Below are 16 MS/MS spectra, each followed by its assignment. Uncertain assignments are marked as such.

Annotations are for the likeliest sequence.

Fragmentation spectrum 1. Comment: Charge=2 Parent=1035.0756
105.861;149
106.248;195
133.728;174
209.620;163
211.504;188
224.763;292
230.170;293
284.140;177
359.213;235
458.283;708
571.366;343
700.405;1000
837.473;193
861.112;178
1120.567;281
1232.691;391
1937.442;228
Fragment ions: 230.170 intact tag, 284.140 internal-PW, 359.213 b1, 458.283 b2, 571.366 b3, 700.405 b4, 837.473 b5, 1232.691 y9
Suggested sequence: [+229.1629]-EVLEHPWITANSSK[+229.1629]
Assignment confidence: 90%
Other possibilities: none close
Mass error: +0.4 ppm
Cleavages seen: 5 of 13
Organism: Homo sapiens

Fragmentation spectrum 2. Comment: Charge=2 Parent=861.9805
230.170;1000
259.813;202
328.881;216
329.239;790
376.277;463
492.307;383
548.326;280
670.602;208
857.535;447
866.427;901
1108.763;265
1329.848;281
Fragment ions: 230.170 intact tag, 329.239 b1, 376.277 y1, 492.307 b2, 548.326 y3, 857.535 y6, 866.427 b5
Suggested sequence: [+229.1629]-VYVC[+57.0215]DPVLGDK[+229.1629]
Assignment confidence: 99%
Other possibilities: none close
Mass error: +2.1 ppm
Cleavages seen: 5 of 10
Organism: Homo sapiens

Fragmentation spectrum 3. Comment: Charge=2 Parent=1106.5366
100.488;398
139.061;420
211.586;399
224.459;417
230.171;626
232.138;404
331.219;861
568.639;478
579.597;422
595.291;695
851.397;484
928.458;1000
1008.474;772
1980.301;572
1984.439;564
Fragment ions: 230.171 intact tag, 232.138 y2, 331.219 b1, 928.458 y8, 1008.474 b7
Suggested sequence: [+229.1629]-TMC[+57.0215]GTLDYLPPEMIEGR
Assignment confidence: 90%
Other possibilities: none close
Mass error: +0.4 ppm
Cleavages seen: 4 of 16

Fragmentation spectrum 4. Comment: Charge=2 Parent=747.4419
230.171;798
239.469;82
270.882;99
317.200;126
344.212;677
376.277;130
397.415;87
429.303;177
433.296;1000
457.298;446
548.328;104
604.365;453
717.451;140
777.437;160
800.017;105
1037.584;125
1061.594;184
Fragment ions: 230.171 intact tag, 344.212 b1, 376.277 y1, 429.303 a2, 433.296 y2, 457.298 b2, 548.328 y3, 604.365 b3, 717.451 b4, 777.437 y5, 1037.584 y7, 1061.594 b7
Suggested sequence: [+229.1629]-NIFLTQN[+0.9840]GK[+229.1629]
Assignment confidence: 99%
Other possibilities: none close
Mass error: +2.5 ppm
Cleavages seen: 7 of 8
Organism: Homo sapiens

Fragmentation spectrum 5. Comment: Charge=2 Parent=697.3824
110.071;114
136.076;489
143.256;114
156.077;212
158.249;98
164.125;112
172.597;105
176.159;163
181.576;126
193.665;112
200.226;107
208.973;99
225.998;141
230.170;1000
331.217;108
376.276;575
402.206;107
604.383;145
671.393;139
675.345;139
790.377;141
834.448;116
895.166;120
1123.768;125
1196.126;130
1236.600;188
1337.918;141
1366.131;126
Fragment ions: 230.170 intact tag, 331.217 b1, 376.276 y1, 604.383 y3, 675.345 b4, 790.377 b5, 834.448 y5
Suggested sequence: [+229.1629]-TTQDDLDK[+229.1629]
Assignment confidence: 99%
Other possibilities: none close
Mass error: +0.0 ppm
Cleavages seen: 5 of 7
Organism: Homo sapiens

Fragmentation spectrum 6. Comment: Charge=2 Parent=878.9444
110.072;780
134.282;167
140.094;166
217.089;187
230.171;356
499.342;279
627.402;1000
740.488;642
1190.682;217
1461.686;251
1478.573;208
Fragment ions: 110.072 H immonium, 230.171 intact tag, 499.342 b3, 627.402 b4, 740.488 b5
Suggested sequence: [+229.1629]-VLGQLHGGPSSC[+57.0215]SATG
Assignment confidence: 60%
Other possibilities: another sequence or form, 40%

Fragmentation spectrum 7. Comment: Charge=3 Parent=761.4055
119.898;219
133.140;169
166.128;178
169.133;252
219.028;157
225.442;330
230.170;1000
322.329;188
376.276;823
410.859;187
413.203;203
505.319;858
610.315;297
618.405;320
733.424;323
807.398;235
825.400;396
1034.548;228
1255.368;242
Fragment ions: 230.170 intact tag, 376.276 y1, 413.203 b5^2, 505.319 y2, 610.315 b3, 618.405 y3, 733.424 y4, 807.398 b5-H2O, 825.400 b5, 1034.548 y7
Suggested sequence: [+229.1629]-HQDQSPVGGLTAEDIEK[+229.1629]
Assignment confidence: 90%
Other possibilities: none close
Mass error: -0.4 ppm
Cleavages seen: 7 of 16
Organism: Homo sapiens

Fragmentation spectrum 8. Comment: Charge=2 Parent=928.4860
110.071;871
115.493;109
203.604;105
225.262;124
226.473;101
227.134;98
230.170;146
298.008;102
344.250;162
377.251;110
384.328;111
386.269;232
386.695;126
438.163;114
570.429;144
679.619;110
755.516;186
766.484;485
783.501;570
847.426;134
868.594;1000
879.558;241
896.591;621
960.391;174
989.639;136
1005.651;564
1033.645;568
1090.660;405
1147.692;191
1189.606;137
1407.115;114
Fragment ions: 110.071 H immonium, 230.170 intact tag, 386.269 b1, 438.163 y4, 570.429 a3, 766.484 b5-NH3, 783.501 b5, 868.594 a6, 879.558 b6-NH3, 896.591 b6, 960.391 y10, 1005.651 a7, 1033.645 b7, 1090.660 b8, 1147.692 b9
Suggested sequence: [+229.1629]-RVLGQLHGGPSSC[+57.0215]SAT
Assignment confidence: 90%
Other possibilities: none close
Mass error: +0.1 ppm
Cleavages seen: 7 of 15

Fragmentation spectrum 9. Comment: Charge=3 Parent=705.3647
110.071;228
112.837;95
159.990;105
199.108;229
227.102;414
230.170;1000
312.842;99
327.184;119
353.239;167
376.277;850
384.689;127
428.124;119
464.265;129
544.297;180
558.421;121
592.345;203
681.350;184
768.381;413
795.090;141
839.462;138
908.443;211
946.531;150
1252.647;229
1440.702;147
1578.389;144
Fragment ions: 110.071 H immonium, 199.108 internal-PE-CO, 227.102 internal-PE, 230.170 intact tag, 376.277 y1, 384.689 b5^2, 544.297 b3, 592.345 y3, 681.350 b4, 768.381 b5, 908.443 y6
Suggested sequence: [+229.1629]-QEGHSVPEINSDTDK[+229.1629]
Assignment confidence: 90%
Other possibilities: none close
Mass error: +1.4 ppm
Cleavages seen: 6 of 14
Organism: Homo sapiens

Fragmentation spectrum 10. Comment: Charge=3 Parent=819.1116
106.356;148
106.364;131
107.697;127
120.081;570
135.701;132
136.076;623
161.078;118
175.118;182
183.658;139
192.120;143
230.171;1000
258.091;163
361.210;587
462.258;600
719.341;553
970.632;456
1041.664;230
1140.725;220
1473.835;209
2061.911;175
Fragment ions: 120.081 F immonium, 136.076 Y immonium, 175.118 y1, 230.171 intact tag, 258.091 internal-PC[+57.0215], 361.210 b1, 462.258 b2, 719.341 b4, 970.632 y6, 1041.664 y7, 1140.725 y8
Suggested sequence: [+229.1629]-MTPC[+57.0215]YTANFVAPEVLK[+229.1629]R
Assignment confidence: 90%
Other possibilities: none close
Mass error: -1.6 ppm
Cleavages seen: 7 of 16

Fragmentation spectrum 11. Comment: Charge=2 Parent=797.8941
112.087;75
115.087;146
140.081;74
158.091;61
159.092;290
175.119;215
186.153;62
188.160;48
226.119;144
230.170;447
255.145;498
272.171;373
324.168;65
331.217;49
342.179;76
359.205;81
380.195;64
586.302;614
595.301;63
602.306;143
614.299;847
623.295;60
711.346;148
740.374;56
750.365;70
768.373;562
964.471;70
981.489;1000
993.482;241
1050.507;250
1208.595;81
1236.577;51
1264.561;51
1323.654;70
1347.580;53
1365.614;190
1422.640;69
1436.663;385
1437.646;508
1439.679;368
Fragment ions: 112.087 R-NH3 immonium, 158.091 y1-NH3, 159.092 W immonium, 175.119 y1, 226.119 internal-PQ, 230.170 intact tag, 255.145 y2-NH3, 272.171 y2, 331.217 b1, 342.179 y3-NH3, 359.205 y3, 380.195 internal-PGPQ, 586.302 a4, 602.306 y5, 614.299 b4, 623.295 internal-PGPQGW, 711.346 b5, 740.374 a6, 750.365 b6-H2O, 768.373 b6, 964.471 y9-NH3, 981.489 y9, 993.482 b8, 1050.507 b9, 1208.595 a10, 1236.577 b10, 1264.561 y12
Suggested sequence: [+229.1629]-TD[-18.0106]GEPGPQGWSPR
Assignment confidence: 80%
Other possibilities: [+229.1629]-TDGE[-18.0106]PGPQGWSPR, 10%
Localization is not certain.
Organism: Homo sapiens

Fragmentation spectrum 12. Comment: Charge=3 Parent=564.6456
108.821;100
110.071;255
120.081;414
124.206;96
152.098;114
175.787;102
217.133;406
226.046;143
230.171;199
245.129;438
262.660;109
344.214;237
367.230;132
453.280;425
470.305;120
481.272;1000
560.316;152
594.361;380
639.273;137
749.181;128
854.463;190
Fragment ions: 110.071 H immonium, 120.081 F immonium, 217.133 internal-PF-CO, 230.171 intact tag, 245.129 internal-PF, 344.214 b1, 453.280 a2, 481.272 b2, 560.316 y5, 594.361 b3, 854.463 y7
Suggested sequence: [+229.1629]-NHLPFFFGNITR
Assignment confidence: 80%
Other possibilities: another sequence or form, 20%

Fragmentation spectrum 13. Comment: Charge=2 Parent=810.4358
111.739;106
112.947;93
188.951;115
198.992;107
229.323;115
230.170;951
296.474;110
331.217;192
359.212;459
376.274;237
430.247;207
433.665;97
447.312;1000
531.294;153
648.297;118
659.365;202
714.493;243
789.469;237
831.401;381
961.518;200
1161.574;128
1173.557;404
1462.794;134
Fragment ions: 230.170 intact tag, 331.217 a1, 359.212 b1, 376.274 y1, 430.247 b2, 447.312 y2, 531.294 b3, 659.365 b4, 789.469 y5, 831.401 b6, 961.518 y7, 1173.557 b9
Suggested sequence: [+229.1629]-EATQGDLNDAK[+229.1629]
Assignment confidence: 99%
Other possibilities: none close
Mass error: +0.1 ppm
Cleavages seen: 7 of 10
Organism: Homo sapiens

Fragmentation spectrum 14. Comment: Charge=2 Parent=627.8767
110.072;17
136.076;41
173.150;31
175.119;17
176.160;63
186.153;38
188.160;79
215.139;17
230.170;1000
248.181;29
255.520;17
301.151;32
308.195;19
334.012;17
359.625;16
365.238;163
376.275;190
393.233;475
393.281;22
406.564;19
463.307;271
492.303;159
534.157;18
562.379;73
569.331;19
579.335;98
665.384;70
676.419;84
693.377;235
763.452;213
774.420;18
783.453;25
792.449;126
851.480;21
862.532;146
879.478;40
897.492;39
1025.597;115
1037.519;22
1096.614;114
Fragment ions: 136.076 Y immonium, 230.170 intact tag, 301.151 internal-VSN, 365.238 a1, 376.275 y1, 393.233 b1, 463.307 y2, 492.303 b2, 562.379 y3, 579.335 b3, 665.384 a4, 676.419 y4, 693.377 b4, 763.452 y5, 792.449 b5, 851.480 a6, 879.478 b6
Suggested sequence: [+229.1629]-YVSNVSK[+229.1629]
Assignment confidence: 99%
Other possibilities: none close
Mass error: +0.3 ppm
Cleavages seen: 6 of 6
Organism: Homo sapiens

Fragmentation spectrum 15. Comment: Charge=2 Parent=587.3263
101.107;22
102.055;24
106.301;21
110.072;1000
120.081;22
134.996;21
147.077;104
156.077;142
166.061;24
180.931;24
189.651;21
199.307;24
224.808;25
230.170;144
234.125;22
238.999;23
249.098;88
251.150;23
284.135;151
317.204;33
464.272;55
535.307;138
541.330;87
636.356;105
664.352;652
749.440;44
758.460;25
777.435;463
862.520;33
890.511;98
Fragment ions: 102.055 E immonium, 110.072 H immonium, 120.081 F immonium, 147.077 y1, 230.170 intact tag, 251.150 internal-LH, 284.135 y2, 317.204 b1, 464.272 b2, 535.307 b3, 636.356 a4, 664.352 b4, 749.440 a5, 777.435 b5, 862.520 a6, 890.511 b6
Suggested sequence: [+229.1629]-SFAELLHQ
Assignment confidence: 99%
Other possibilities: none close
Mass error: -1.0 ppm
Cleavages seen: 7 of 7
Organism: Homo sapiens

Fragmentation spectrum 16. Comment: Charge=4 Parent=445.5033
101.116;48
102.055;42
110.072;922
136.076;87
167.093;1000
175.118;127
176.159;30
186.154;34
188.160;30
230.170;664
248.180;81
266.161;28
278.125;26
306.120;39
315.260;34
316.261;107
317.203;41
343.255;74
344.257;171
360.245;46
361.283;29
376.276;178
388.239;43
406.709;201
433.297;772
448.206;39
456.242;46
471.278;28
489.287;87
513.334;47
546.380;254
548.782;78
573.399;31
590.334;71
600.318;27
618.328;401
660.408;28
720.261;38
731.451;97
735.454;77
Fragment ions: 102.055 E immonium, 110.072 H immonium, 230.170 intact tag, 317.203 b1, 360.245 a2, 376.276 y1, 388.239 b2, 406.709 b5^2, 433.297 y2, 456.242 b6^2, 471.278 b3-H2O, 489.287 b3, 546.380 y3, 548.782 b8^2, 590.334 a4, 600.318 b4-H2O, 618.328 b4
Suggested sequence: [+229.1629]-SATEH[+57.0215]VQGHLGK[+229.1629]
Assignment confidence: 90%
Other possibilities: none close
Mass error: +0.0 ppm
Cleavages seen: 10 of 11
Organism: Homo sapiens

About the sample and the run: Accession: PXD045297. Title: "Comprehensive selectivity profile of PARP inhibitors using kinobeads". The sample material stems from Homo sapiens. enzyme=trypsin.